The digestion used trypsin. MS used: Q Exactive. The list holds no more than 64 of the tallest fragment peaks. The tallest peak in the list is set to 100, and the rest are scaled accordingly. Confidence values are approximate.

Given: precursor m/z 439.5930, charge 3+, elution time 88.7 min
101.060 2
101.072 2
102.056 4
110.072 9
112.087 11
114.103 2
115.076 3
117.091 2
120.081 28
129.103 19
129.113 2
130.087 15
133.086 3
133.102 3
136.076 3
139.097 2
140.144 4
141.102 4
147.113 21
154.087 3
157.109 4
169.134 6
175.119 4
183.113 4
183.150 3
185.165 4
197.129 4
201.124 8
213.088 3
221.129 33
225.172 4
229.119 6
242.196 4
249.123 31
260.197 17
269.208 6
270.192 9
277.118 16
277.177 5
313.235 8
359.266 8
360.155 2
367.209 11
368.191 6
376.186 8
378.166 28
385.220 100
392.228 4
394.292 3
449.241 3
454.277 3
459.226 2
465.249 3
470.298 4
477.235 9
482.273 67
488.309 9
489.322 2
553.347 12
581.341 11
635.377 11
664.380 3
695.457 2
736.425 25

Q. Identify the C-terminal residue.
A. K (lysine).

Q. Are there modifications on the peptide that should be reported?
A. None to report.

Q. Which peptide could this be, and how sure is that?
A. RLDPVTFEVLK
ID confidence: 99%

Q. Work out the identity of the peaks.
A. 385.220 b3 | 482.273 b4 | 221.129 internal TF-CO | 249.123 internal TF | 378.166 internal TFE | 120.081 imm. F | 736.425 y6 | 147.113 y1 | 129.103 y1-H2O | 260.197 y2 | 277.118 internal FE | 130.087 y1-NH3 | 553.347 a5 | 367.209 b3-H2O | 635.377 y5 | 112.087 imm. R-NH3 | 581.341 b5 | 477.235 internal VTFE | 270.192 b2 | 488.309 y4 | 359.266 y3 | 376.186 internal FEV | 201.124 internal VT | 169.134 internal PV-CO | 229.119 internal LD | 368.191 b3-NH3 | 470.298 y4-H2O | 102.056 imm. E | 197.129 internal PV | 242.196 a2 | 183.113 internal VT-H2O | 213.088 internal DP | 664.380 b6-H2O | 454.277 a4 | 465.249 b4-NH3 | 360.155 internal TFE-H2O | 129.113 a1

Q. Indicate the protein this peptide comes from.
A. N-methylhydantoinase (MSMEI_3878, I7GB01), residues 10 to 20.